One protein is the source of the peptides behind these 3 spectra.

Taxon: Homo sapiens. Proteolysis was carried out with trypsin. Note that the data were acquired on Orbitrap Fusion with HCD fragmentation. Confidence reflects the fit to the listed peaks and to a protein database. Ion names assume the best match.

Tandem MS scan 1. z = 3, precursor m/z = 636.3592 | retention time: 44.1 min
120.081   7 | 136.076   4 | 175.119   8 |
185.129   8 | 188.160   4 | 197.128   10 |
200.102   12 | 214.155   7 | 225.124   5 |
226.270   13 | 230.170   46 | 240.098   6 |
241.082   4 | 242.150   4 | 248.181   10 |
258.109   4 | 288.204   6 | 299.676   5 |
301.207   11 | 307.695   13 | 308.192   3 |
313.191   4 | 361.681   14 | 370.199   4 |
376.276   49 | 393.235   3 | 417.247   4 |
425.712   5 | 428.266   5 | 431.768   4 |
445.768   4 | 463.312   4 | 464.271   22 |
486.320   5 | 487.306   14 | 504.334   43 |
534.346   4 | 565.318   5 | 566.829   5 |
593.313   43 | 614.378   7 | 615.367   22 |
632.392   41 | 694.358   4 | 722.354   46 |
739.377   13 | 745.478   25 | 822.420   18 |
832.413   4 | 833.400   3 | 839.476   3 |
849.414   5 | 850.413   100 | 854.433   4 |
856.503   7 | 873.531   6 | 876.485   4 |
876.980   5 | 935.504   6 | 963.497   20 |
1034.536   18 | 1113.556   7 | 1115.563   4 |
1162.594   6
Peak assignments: 376.276 = y1 +K(tmt); 504.334 = y2 +Q; 632.392 = y3 +Q; 745.478 = y4 +L; 873.531 = y5 +Q; 301.207 = b1 +(tmt)-A; 464.271 = b2 +Y; 593.313 = b3 +E; 722.354 = b4 +E; 850.413 = b5 +Q; 963.497 = b6 +L; 1034.536 = b7 +A; 1162.594 = b8 +Q; 486.320 = y2-H2O; 487.306 = y2-NH3; 614.378 = y3-H2O; 615.367 = y3-NH3; 856.503 = y5-NH3; 565.318 = a3; 694.358 = a4; 822.420 = a5; 935.504 = a6; 185.129 = internal LA; 200.102 = internal AQ; 214.155 = internal QL-CO; 240.098 = internal EQ-H2O; 242.150 = internal QL; 258.109 = internal EQ; 136.076 = immonium Y; 230.170 = whole tag
Proposed sequence: (tmt)-AYEEQLAQLQQK(tmt)
ID confidence: very strong

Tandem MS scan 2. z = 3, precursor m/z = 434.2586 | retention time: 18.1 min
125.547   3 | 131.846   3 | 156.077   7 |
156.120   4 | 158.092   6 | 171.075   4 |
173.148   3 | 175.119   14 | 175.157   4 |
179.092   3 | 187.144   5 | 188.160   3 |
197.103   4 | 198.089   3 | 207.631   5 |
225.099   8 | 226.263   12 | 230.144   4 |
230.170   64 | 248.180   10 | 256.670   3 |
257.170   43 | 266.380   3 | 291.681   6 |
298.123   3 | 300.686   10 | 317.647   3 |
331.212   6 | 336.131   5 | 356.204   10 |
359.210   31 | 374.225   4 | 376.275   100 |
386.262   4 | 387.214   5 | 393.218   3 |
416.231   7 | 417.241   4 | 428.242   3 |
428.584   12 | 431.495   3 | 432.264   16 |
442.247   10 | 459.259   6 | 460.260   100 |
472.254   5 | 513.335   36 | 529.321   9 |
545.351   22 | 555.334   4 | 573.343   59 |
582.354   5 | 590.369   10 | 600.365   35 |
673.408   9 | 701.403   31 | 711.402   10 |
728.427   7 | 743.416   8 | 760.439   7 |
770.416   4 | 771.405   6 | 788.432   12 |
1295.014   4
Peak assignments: 376.275 = y1 +K(tmt); 513.335 = y2 +H; 257.170 = y2++; 600.365 = y3 +S; 300.686 = y3++; 728.427 = y4 +Q; 359.210 = b1 +(tmt)-E; 460.260 = b2 +T; 573.343 = b3 +I; 701.403 = b4 +Q; 788.432 = b5 +S; 582.354 = y3-H2O; 291.681 = y3-H2O++; 711.402 = y4-NH3; 356.204 = y4-NH3++; 442.247 = b2-H2O; 555.334 = b3-H2O; 770.416 = b5-H2O; 771.405 = b5-NH3; 432.264 = a2; 545.351 = a3; 673.408 = a4; 760.439 = a5; 428.584 = precursor-NH3+++; 197.103 = internal SH-CO; 225.099 = internal SH; 230.170 = whole tag
Proposed sequence: (tmt)-ETIQSHK(tmt)
ID confidence: very strong

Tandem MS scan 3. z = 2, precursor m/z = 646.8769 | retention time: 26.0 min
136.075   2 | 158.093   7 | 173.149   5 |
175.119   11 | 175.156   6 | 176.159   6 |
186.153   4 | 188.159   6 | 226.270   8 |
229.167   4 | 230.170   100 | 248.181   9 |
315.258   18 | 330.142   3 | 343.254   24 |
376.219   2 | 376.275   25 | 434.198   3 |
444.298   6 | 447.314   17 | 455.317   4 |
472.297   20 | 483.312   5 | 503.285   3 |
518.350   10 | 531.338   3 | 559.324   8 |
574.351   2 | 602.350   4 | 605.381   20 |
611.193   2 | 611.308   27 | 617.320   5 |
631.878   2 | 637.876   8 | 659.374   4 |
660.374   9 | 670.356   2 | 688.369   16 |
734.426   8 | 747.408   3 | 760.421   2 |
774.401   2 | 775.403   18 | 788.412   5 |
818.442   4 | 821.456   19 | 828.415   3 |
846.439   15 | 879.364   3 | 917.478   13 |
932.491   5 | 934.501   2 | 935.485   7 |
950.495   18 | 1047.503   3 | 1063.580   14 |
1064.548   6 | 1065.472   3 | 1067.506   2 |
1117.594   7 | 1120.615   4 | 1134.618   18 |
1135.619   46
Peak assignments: 376.275 = y1 +K(tmt); 447.314 = y2 +A; 518.350 = y3 +A; 605.381 = y4 +S; 734.426 = y5 +E; 821.456 = y6 +S; 950.495 = y7 +E; 343.254 = b1 +(tmt)-L; 472.297 = b2 +E; 559.324 = b3 +S; 688.369 = b4 +E; 775.403 = b5 +S; 846.439 = b6 +A; 917.478 = b7 +A; 932.491 = y7-H2O; 670.356 = b4-H2O; 315.258 = a1; 444.298 = a2; 531.338 = a3; 660.374 = a4; 747.408 = a5; 818.442 = a6; 637.876 = precursor-H2O++; 230.170 = whole tag
Proposed sequence: (tmt)-LESESAAK(tmt)
ID confidence: very strong

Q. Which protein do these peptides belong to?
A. Golgin subfamily A member 4 (GOLGA4, Q13439).